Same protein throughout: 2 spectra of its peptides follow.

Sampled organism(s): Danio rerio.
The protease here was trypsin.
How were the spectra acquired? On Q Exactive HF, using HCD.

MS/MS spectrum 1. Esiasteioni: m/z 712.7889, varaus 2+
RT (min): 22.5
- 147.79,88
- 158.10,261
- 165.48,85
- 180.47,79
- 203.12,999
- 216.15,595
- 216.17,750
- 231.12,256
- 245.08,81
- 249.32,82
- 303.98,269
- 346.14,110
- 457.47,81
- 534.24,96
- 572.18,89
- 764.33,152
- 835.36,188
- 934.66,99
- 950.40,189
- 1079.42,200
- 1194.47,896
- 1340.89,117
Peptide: MVDEDATEEEEK
Confidence: 99%
Fragment annotation:
- 147.79,88 "?"
- 158.10,261 "?"
- 165.48,85 "?"
- 180.47,79 "?"
- 203.12,999 "a2+"
- 216.15,595 "?"
- 216.17,750 "?"
- 231.12,256 "b2+"
- 245.08,81 "internal DE"
- 249.32,82 "?"
- 303.98,269 "?"
- 346.14,110 "b3+"
- 457.47,81 "?"
- 534.24,96 "y4+"
- 572.18,89 "?"
- 764.33,152 "y6+"
- 835.36,188 "y7+"
- 934.66,99 "?"
- 950.40,189 "y8+"
- 1079.42,200 "y9+"
- 1194.47,896 "y10+"
- 1340.89,117 "?"

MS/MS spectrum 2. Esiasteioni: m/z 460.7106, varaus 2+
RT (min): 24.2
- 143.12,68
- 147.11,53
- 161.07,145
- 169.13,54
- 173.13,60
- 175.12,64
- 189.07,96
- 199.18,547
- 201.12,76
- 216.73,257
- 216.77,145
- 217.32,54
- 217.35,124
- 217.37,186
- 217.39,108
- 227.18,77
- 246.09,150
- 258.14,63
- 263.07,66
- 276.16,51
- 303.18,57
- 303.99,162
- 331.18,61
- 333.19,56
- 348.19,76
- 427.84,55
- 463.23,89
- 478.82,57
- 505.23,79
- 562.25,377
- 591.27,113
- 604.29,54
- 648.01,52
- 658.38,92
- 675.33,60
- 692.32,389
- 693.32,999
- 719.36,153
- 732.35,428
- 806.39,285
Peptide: GMGLGGGDEK
Confidence: 99%
Fragment annotation:
- 143.12,68 "?"
- 147.11,53 "y1+"
- 161.07,145 "a2+"
- 169.13,54 "?"
- 173.13,60 "?"
- 175.12,64 "?"
- 189.07,96 "b2+"
- 199.18,547 "?"
- 201.12,76 "?"
- 216.73,257 "?"
- 216.77,145 "?"
- 217.32,54 "?"
- 217.35,124 "?"
- 217.37,186 "?"
- 217.39,108 "?"
- 227.18,77 "?"
- 246.09,150 "b3+"
- 258.14,63 "y2-H2O+"
- 263.07,66 "?"
- 276.16,51 "y2+"
- 303.18,57 "?"
- 303.99,162 "?"
- 331.18,61 "?"
- 333.19,56 "?"
- 348.19,76 "?"
- 427.84,55 "?"
- 463.23,89 "?"
- 478.82,57 "?"
- 505.23,79 "y5+"
- 562.25,377 "y6+"
- 591.27,113 "?"
- 604.29,54 "?"
- 648.01,52 "?"
- 658.38,92 "?"
- 675.33,60 "y7+"
- 692.32,389 "?"
- 693.32,999 "?"
- 719.36,153 "?"
- 732.35,428 "y8+"
- 806.39,285 "?"

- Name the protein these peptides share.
  Complexin-4a (cplx4a, Q08BK6).

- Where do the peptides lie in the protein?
  GMGLGGGDEK (15-24), MVDEDATEEEEK (108-119).

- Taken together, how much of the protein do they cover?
  Out of 159 residues, 22; that is 14%.